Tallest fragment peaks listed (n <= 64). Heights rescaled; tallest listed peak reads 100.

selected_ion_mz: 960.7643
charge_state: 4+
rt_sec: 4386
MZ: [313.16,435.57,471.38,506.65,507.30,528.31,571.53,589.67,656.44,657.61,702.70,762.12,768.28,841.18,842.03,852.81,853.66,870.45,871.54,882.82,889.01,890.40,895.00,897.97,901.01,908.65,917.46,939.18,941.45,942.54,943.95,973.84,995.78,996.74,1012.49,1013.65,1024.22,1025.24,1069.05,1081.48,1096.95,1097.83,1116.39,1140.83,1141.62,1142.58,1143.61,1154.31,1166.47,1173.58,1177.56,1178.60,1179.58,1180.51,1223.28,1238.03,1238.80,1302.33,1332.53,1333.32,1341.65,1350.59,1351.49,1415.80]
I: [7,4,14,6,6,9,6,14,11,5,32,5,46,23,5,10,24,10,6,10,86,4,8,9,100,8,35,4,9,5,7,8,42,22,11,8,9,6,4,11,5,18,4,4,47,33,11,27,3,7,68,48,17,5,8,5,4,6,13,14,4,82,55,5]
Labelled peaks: 471.38 b7 2+ | 589.67 y10 2+ or b3 | 702.70 b4 | 768.28 y11 2+ | 841.18 b15 2+ | 870.45 b6 | 871.54 b6 13C | 917.46 y14 2+ | 939.18 b17-H2O 2+ | 941.45 b7 | 942.54 b7 13C | 973.84 y15 2+ | 995.78 b18-H2O 2+ | 1012.49 b8 | 1013.65 b8 13C | 1024.22 y16 2+ | 1116.39 y18 2+ | 1141.62 b9 | 1142.58 b9 13C | 1173.58 y19 2+ | 1177.56 y10 | 1178.60 y10 13C | 1238.03 y20 2+ | 1332.53 b22 2+ | 1350.59 y23 2+
Assignment: [TMT6plex]-ETELPAAAEPGAENALTLQGLK[TMT6plex]PDTAYDLQVR - confident, 99%
Modified residues: a TMT 6/10/11-plex tag on the N-terminus and a TMT 6/10/11-plex tag on K22; Chemical formula: C163[13C]8H277N41[15N]2O56; Precursor mass error: -2.0 ppm; Bonds covered: 14 of 31; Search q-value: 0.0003; Protein's organism: Homo sapiens; Neutral mass: 3839.028 Da; Residues the ladder does not order: E1-L4, P5-A6, P10-A12, Q19-L21, P23-R32

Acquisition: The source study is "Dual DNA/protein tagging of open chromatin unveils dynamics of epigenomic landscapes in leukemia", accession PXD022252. Organism of origin: Homo sapiens. Recorded for this sample: material: nuclear lysate; extract: streptavidin enrichment of biotin-tagged chromatin proteins. The proteins had been digested by trypsin. The measurements used LTQ Orbitrap as the mass spectrometer and CID for fragmentation. The fragment scans are low resolution (about ±0.5 m/z).